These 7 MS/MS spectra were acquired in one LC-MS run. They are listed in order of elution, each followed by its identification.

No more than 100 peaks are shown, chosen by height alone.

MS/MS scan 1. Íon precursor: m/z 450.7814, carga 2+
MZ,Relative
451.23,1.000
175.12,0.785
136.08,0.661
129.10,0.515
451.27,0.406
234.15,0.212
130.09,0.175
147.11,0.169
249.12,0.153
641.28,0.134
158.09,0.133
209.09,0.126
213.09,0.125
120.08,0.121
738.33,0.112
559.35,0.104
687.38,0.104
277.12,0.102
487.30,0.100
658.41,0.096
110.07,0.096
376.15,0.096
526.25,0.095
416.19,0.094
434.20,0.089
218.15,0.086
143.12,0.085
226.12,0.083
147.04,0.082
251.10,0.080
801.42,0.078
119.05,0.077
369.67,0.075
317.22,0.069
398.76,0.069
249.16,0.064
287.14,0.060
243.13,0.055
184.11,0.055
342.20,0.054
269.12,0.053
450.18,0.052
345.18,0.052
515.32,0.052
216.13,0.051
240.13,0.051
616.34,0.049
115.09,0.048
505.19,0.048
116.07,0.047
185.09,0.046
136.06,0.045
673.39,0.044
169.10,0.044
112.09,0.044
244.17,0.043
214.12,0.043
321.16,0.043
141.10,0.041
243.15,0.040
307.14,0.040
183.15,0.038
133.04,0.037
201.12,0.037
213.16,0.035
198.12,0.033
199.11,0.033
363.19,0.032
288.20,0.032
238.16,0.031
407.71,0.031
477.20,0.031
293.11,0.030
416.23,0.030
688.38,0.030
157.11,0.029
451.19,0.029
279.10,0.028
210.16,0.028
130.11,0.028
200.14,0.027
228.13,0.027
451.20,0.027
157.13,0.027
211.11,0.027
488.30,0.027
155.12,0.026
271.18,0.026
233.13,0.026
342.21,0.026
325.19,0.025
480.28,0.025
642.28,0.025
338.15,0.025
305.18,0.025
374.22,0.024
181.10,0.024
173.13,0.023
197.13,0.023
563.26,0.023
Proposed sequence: NKVLEVAK (confidence 90%)
Peak assignments: 147.11 is y1; 218.15 is y2; 317.22 is y3; 559.35 is y5; 658.41 is y6; 243.15 is b2; 342.21 is b3; 129.10 is y1-18; 130.09 is y1-17; 200.14 is y2-18; 201.12 is y2-17; 226.12 is b2-17; 325.19 is b3-17; 130.11 is y1-18 isotope
Looks chimeric with: VNAELQAR, 2+, precursor 450.75. Ions: 175.12 is y1; 214.12 is b2; 374.22 is y3; 487.30 is y4; 616.34 is y5; 687.38 is y6; 801.42 is y7

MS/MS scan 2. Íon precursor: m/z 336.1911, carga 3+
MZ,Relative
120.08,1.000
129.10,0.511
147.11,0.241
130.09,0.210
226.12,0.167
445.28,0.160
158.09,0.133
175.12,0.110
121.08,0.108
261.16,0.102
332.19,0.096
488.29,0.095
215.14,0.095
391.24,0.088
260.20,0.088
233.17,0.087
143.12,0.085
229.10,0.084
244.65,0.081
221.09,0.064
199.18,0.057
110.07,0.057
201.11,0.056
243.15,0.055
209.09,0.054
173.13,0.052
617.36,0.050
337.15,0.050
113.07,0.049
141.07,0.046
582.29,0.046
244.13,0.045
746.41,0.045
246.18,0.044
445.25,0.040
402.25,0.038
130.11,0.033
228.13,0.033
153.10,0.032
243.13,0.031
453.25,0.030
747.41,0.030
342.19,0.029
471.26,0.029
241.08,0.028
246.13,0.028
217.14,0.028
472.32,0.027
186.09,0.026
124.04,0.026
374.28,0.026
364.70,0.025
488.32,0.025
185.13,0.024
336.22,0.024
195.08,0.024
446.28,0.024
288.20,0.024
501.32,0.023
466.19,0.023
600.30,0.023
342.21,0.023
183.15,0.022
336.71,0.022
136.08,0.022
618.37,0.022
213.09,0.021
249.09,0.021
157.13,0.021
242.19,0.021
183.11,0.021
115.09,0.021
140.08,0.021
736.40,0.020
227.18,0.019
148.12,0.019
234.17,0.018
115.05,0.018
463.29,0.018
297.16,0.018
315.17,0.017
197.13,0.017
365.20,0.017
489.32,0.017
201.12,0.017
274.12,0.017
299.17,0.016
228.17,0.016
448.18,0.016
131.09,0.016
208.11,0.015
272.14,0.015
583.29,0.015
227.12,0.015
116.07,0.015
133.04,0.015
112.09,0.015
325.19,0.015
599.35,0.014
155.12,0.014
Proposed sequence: FLEENKVK (confidence 99%)
Peak assignments: 147.11 is y1; 246.18 is y2; 374.28 is y3; 488.32 is y4; 617.36 is y5; 746.41 is y6; 129.10 is y1-18; 130.09 is y1-17; 228.17 is y2-18; 599.35 is y5-18; 364.70 is y6-18^2+; 233.17 is a2; 342.21 is int. NKV; 471.26 is int. ENKV; 120.08 is F immonium; 121.08 is F immonium isotope; 130.11 is y1-18 isotope; 131.09 is y1-17 isotope; 148.12 is y1 isotope; 234.17 is a2 isotope; 365.20 is y6-18^2+ isotope; 489.32 is y4 isotope; 618.37 is y5 isotope; 747.41 is y6 isotope

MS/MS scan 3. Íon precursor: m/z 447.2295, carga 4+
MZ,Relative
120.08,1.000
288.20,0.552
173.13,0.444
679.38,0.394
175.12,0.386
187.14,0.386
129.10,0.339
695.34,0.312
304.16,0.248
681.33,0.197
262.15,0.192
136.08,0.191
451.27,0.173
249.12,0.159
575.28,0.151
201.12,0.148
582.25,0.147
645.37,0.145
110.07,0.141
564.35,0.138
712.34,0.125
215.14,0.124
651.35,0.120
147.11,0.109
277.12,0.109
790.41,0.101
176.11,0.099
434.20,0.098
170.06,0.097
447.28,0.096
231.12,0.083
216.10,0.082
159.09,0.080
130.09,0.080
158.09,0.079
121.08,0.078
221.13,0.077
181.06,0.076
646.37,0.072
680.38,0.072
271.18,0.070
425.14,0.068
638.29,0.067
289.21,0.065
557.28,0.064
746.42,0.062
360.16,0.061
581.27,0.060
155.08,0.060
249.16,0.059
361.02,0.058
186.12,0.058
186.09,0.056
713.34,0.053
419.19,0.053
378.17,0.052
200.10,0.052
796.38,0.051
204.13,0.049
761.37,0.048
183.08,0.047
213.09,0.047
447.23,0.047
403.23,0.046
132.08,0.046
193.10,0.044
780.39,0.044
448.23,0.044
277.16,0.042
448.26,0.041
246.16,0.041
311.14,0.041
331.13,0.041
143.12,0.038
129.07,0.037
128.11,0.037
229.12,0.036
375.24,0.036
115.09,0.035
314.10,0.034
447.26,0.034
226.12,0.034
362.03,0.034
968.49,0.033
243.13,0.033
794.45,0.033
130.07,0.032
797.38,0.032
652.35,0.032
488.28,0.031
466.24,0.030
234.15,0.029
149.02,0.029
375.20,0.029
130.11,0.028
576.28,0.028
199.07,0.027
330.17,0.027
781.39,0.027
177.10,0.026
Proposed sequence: FETLQAQAGKHGDDLR (confidence 99%)
Peak assignments: 175.12 is y1; 288.20 is y2; 403.23 is y3; 575.28 is y5; 712.34 is y6; 968.49 is y9; 277.12 is b2; 378.17 is b3; 158.09 is y1-17; 271.18 is y2-17; 360.16 is b3-18; 249.12 is a2; 425.14 is int. HGDD; 110.07 is H immonium; 120.08 is F immonium; 121.08 is F immonium isotope; 289.21 is y2 isotope; 576.28 is y5 isotope; 713.34 is y6 isotope

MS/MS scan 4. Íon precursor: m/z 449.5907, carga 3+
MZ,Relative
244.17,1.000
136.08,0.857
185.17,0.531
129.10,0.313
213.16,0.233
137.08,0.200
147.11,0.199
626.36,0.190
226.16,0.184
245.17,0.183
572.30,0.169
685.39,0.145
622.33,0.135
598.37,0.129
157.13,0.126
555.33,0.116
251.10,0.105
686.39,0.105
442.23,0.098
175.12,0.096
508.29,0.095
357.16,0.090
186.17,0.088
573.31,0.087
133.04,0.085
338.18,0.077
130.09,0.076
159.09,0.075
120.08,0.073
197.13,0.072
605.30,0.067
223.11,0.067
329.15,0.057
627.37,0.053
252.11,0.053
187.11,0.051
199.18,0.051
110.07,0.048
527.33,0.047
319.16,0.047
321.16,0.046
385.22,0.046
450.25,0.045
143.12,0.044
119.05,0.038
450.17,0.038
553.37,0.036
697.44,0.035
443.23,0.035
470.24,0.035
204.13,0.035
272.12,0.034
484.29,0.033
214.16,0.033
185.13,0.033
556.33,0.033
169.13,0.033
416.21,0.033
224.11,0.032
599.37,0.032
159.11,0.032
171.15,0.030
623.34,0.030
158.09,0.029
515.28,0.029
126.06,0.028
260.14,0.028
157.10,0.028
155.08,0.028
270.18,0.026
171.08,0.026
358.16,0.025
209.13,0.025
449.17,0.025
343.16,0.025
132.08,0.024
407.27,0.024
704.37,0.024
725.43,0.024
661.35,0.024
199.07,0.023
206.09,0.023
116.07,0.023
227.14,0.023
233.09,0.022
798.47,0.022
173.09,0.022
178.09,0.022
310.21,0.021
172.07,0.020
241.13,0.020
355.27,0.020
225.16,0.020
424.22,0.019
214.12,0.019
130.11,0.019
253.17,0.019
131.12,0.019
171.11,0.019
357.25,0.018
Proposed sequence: LRDVAAVNGLYR (confidence 99%)
Peak assignments: 175.12 is y1; 338.18 is y2; 508.29 is y4; 622.33 is y5; 385.22 is b3; 484.29 is b4; 555.33 is b5; 626.36 is b6; 725.43 is b7; 158.09 is y1-17; 321.16 is y2-17; 605.30 is y5-17; 704.37 is y6-17; 253.17 is b2-17; 527.33 is a5; 598.37 is a6; 697.44 is a7; 136.08 is Y immonium; 137.08 is Y immonium isotope; 556.33 is b5 isotope; 599.37 is a6 isotope; 623.34 is y5 isotope; 627.37 is b6 isotope

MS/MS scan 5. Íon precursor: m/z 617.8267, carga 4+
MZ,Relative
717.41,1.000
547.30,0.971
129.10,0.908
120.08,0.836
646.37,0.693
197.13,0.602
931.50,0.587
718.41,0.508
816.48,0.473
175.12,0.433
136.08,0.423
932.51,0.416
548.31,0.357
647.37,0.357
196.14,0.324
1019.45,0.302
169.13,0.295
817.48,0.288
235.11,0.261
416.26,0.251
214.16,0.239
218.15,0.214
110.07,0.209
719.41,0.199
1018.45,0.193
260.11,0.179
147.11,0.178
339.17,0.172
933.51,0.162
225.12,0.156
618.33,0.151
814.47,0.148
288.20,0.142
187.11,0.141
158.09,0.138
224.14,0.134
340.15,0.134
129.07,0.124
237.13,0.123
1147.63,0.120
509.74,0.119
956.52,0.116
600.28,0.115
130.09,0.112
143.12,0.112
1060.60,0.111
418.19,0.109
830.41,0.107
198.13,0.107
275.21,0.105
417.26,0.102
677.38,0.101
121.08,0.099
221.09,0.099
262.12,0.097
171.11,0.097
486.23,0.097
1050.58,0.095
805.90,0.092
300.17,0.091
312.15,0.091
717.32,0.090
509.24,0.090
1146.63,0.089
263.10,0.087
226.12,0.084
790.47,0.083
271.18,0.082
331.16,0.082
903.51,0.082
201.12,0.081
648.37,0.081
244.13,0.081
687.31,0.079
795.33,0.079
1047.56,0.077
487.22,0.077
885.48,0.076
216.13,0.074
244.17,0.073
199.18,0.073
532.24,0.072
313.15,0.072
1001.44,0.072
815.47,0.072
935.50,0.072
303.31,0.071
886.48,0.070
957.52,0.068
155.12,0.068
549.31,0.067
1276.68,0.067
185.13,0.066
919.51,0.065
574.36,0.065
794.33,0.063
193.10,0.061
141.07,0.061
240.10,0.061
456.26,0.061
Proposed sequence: LKLWMAAMQQDPVASSHKIDAK (confidence 90%)
Peak assignments: 147.11 is y1; 218.15 is y2; 574.36 is y5; 885.48 is y8; 956.52 is y9; 271.18 is b4^2+; 814.47 is b7; 129.10 is y1-18; 130.09 is y1-17; 201.12 is y2-17; 169.13 is b3-18^2+; 110.07 is H immonium; 815.47 is b7 isotope; 886.48 is y8 isotope; 957.52 is y9 isotope

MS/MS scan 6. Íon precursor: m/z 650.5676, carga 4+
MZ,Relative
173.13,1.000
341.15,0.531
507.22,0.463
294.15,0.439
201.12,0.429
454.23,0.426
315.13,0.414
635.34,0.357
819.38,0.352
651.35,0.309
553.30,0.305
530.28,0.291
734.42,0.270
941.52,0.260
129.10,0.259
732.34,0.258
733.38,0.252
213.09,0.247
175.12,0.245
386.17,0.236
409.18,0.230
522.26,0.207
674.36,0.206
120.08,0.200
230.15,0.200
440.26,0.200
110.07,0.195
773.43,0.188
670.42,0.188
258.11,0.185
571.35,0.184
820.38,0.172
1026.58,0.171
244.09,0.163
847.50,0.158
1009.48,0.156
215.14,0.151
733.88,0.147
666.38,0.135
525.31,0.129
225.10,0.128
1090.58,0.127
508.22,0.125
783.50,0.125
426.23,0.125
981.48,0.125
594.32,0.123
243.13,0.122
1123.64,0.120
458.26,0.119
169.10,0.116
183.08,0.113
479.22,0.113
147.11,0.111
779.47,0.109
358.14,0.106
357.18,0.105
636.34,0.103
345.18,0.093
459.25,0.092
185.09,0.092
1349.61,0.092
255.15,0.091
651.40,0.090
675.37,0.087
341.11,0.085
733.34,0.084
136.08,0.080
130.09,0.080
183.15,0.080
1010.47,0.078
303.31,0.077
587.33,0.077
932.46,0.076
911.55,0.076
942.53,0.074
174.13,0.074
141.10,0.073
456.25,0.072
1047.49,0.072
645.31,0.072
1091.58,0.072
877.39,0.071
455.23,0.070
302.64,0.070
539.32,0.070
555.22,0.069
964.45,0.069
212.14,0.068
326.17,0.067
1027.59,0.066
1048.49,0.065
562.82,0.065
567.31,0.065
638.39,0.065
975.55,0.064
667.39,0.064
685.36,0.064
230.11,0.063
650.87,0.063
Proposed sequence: SLLENDQLLSHSSQDLSSDAFHR (confidence 99%)
Peak assignments: 175.12 is y1; 459.25 is y3; 530.28 is y4; 645.31 is y5; 732.34 is y6; 819.38 is y7; 932.46 is y8; 1047.49 is y9; 1349.61 is y12; 201.12 is b2; 173.13 is a2; 357.18 is int. LEN; 358.14 is int. NDQ; 110.07 is H immonium; 120.08 is F immonium; 174.13 is a2 isotope; 733.34 is y6 isotope; 820.38 is y7 isotope; 1048.49 is y9 isotope
Looks chimeric with: IPDQLVILDM(+15.99)K, 2+, precursor 650.87. Ions: 147.11 is y1; 294.15 is y2; 326.17 is b3; 409.18 is y3; 454.23 is b4; 522.26 is y4; 567.31 is b5; 635.34 is y5; 666.38 is b6; 734.42 is y6; 779.47 is b7; 847.50 is y7; 975.55 is y8; 1090.58 is y9

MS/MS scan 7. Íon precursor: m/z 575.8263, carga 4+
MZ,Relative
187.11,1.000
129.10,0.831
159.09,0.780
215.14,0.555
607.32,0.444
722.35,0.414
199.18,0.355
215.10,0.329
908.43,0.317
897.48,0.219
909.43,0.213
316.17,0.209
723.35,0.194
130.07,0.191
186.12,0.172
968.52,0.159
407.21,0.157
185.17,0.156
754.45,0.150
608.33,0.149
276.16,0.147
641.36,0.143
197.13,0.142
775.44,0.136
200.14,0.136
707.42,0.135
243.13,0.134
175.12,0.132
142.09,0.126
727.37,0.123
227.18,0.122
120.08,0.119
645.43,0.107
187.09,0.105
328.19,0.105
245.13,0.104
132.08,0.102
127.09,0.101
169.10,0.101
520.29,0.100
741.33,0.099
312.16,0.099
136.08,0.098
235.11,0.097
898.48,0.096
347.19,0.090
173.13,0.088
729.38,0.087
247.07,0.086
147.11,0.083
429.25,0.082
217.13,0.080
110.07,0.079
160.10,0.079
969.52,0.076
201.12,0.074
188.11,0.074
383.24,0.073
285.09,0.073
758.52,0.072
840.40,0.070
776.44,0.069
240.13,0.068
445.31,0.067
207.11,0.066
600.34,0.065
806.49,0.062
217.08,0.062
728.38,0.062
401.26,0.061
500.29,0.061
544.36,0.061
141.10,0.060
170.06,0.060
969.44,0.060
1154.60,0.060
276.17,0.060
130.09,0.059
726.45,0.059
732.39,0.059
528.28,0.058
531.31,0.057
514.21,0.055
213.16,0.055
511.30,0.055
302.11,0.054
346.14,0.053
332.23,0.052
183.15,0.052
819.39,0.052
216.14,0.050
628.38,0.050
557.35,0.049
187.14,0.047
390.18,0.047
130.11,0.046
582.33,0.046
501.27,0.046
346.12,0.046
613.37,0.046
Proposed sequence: DVIIVDSGKIEVEKPFAIAKE (confidence 90%)
Peak assignments: 276.16 is y2; 347.19 is y3; 531.31 is y5; 775.44 is y7; 215.10 is b2; 328.19 is b3; 187.11 is a2; 120.08 is F immonium; 188.11 is a2 isotope; 776.44 is y7 isotope

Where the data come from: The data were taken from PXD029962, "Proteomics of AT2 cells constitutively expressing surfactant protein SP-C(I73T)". The sample material stems from Mus musculus. Experimental condition: strain: C57BL/6J; material: isolated lung alveolar type 2 cells; genotype: wild type (WT/CreERT). Peptides were generated by digestion with trypsin. Mass spectrometer Q Exactive HF, fragmentation HCD.